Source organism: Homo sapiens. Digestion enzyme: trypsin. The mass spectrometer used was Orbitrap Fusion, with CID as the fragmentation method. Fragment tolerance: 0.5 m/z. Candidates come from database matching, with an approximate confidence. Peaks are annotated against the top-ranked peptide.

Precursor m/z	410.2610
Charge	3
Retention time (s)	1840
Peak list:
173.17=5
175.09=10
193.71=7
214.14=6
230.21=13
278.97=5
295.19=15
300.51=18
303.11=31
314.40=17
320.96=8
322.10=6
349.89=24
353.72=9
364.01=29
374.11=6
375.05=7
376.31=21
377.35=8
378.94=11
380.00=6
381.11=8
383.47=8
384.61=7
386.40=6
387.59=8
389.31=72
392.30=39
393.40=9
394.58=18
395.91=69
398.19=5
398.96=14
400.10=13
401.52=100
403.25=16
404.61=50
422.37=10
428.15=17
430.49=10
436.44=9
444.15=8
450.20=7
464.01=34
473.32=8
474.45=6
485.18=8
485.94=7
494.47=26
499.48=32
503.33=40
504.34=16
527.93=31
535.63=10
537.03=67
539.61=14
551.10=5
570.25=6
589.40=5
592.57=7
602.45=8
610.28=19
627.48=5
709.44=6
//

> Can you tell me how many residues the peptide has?
10 residues.

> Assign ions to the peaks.
404.61 = p-H2O+++ | 503.33 = y5 | 464.01 = b7++ | 499.48 = b8++ | 303.11 = y3 | 527.93 = b9++ | 364.01 = b5++ or y8-H2O++ | 314.40 = b4++ | 504.34 = y5 13C | 175.09 = y1 | 422.37 = y9++ | 602.45 = y6 | 214.14 = y2-H2O | 386.40 = b1 | 627.48 = b4

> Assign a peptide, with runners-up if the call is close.
[TMT6plex]-RVAAVTVAGR (0.99)

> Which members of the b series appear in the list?
b1, b4, b7, b8 and b9.

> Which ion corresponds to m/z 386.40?
Identity of m/z 386.40: b1 - the first residue (R), charge 1+.